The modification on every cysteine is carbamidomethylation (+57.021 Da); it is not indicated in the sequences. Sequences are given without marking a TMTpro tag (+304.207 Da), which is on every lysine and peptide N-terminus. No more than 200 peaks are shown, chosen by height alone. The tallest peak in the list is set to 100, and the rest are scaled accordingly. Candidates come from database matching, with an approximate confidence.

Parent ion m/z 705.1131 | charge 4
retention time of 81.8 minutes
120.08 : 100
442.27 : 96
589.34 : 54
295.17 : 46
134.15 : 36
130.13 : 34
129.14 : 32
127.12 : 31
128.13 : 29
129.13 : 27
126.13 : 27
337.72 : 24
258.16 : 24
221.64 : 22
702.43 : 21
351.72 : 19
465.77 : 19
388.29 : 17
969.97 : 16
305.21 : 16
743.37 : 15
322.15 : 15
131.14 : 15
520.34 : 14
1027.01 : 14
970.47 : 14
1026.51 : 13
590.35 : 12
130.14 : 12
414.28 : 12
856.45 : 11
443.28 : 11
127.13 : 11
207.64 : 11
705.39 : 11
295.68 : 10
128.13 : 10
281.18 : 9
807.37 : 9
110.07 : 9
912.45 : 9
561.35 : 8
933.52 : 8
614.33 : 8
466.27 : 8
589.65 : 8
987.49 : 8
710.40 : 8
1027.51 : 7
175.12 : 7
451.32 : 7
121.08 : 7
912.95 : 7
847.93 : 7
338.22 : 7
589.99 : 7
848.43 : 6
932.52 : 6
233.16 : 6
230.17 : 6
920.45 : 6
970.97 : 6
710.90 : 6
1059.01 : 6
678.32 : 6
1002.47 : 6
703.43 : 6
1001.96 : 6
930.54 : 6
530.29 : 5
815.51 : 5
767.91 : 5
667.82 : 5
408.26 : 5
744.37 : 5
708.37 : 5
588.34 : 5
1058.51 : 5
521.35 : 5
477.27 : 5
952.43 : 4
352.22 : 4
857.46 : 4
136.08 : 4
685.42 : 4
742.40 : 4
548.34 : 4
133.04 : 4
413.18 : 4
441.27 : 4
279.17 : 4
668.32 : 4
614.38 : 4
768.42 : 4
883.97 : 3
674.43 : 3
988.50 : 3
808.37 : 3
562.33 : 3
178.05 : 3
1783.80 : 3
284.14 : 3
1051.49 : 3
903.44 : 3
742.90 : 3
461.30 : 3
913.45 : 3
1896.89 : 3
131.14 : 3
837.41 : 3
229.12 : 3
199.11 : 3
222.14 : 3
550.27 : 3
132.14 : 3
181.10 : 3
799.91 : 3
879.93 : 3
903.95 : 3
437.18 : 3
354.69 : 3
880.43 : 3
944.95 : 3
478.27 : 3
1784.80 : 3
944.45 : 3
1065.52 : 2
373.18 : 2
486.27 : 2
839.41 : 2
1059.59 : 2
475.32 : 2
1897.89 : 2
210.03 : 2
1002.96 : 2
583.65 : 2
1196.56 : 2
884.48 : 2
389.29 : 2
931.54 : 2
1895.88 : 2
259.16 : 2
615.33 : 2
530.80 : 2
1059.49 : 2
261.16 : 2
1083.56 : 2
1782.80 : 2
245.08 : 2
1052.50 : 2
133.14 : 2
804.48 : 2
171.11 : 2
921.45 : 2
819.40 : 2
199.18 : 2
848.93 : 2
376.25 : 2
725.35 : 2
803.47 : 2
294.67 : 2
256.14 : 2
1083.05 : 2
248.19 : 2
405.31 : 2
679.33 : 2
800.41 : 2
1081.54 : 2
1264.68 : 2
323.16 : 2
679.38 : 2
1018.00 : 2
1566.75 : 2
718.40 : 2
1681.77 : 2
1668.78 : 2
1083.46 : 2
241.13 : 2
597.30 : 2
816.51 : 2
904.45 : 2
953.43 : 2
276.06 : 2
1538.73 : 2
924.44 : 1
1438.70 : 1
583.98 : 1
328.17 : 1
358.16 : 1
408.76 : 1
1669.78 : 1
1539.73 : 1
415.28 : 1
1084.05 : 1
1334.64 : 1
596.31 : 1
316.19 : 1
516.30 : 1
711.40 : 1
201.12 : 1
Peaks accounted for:
y1+: 175.12
y2+: 322.15
y3+: 437.18
y4+: 550.27
y5+: 678.32
y6+: 807.37
y7+: 920.45
y8+: 1051.49
y9++: 742.40
y10++: 799.91
y11++: 879.93
y12++: 944.45
y13++: 1001.96
y14++: 1058.51
b1+: 442.27
b1++: 221.64
b2+: 589.34
b2++: 295.17
b3+: 702.43
b3++: 351.72
b4+: 815.51
b4++: 408.26
b5+: 930.54
b5++: 465.77
b6++: 530.29
b8+: 1334.64
b8++: 667.82
b9++: 883.97
b9+++: 589.65
y2-CH4SO+: 258.16
y3-CH4SO+: 373.18
y4-CH4SO+: 486.27
y5-CH4SO+: 614.33
y6-CH4SO+: 743.37
y7-CH4SO+: 856.45
y8-CH4SO+: 987.49
y9-CH4SO++: 710.40
y10-CH4SO++: 767.91
y11-CH4SO++: 847.93
y12-CH4SO++: 912.45
y13-CH4SO++: 969.97
y14-CH4SO++: 1026.51
a1+: 414.28
a2+: 561.35
a3+: 674.43
int(LD-CO): 201.12
int(LD): 229.12
int(FI-CO): 233.16
int(DE): 245.08
int(FI): 261.16
int(CD): 276.06
int(LDE): 358.16
int(DK-CO): 520.34
int(DK): 548.34
int(DKM): 679.38
int(CDK): 708.37
int(ECDK): 837.41
int(CDKM): 839.41
Imm-H: 110.07
Imm-F: 120.08
Imm-C(cam): 133.04
intact tag: 305.21
reporter ion: 126.13
reporter ion: 127.12
reporter ion: 127.13
reporter ion: 128.13
reporter ion: 128.13
reporter ion: 129.13
reporter ion: 129.14
reporter ion: 130.13
reporter ion: 130.14
reporter ion: 131.14
reporter ion: 131.14
reporter ion: 132.14
reporter ion: 133.14
reporter ion: 134.15
Imm-F isotope: 121.08
b1++ isotope: 222.14
y2-CH4SO+ isotope: 259.16
b2++ isotope: 295.68
y2+ isotope: 323.16
b3++ isotope: 352.22
b4++ isotope: 408.76
a1+ isotope: 415.28
b1+ isotope: 443.28
b5++ isotope: 466.27
int(DK-CO) isotope: 521.35
b6++ isotope: 530.80
b9+++ isotope: 589.99
b2+ isotope: 590.35
y5-CH4SO+ isotope: 615.33
b8++ isotope: 668.32
y5+ isotope: 679.33
b3+ isotope: 703.43
y9-CH4SO++ isotope: 710.90
y9-CH4SO++ 2nd isotope: 711.40
y9++ isotope: 742.90
y6-CH4SO+ isotope: 744.37
y10-CH4SO++ isotope: 768.42
y10++ isotope: 800.41
y6+ isotope: 808.37
b4+ isotope: 816.51
y11-CH4SO++ isotope: 848.43
y11-CH4SO++ 2nd isotope: 848.93
y7-CH4SO+ isotope: 857.46
y11++ isotope: 880.43
b9++ isotope: 884.48
y12-CH4SO++ isotope: 912.95
y12-CH4SO++ 2nd isotope: 913.45
y7+ isotope: 921.45
b5+ isotope: 931.54
y12++ isotope: 944.95
y13-CH4SO++ isotope: 970.47
y13-CH4SO++ 2nd isotope: 970.97
y8-CH4SO+ isotope: 988.50
y13++ isotope: 1002.47
y13++ 2nd isotope: 1002.96
y14-CH4SO++ isotope: 1027.01
y14-CH4SO++ 2nd isotope: 1027.51
y8+ isotope: 1052.50
y14++ isotope: 1059.01
Peptide call: HFILDECDKMLEQLDM[+15.9949]R - 99%
Cleavages seen: 16 of 16; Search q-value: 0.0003; Protein match: Spliceosome RNA helicase Ddx39b (Ddx39b, Q9Z1N5); Residues: 192-208; Organism: Mus musculus; Residues the ladder does not order: none

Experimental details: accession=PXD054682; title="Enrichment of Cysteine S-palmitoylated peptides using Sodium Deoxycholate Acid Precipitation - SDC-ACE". Organisms in this study: Acyrthosiphon pisum and Mus musculus. Sample conditions: material: tissue membrane protein fraction (pooled TMT mix of six tissues); tmt channels: kidney, heart, brain, liver, brown adipose tissue, white adipose tissue (2 replicates each), tissue mixture; extract: SDC-ACE enriched de-palmitoylated peptides; method: TMTpro labelling, high pH RP fractionation, Orbitrap Exploris 480, HCD; fraction: high pH fraction 05. Protein digestion was performed with trypsin. How were the ions fragmented? By HCD.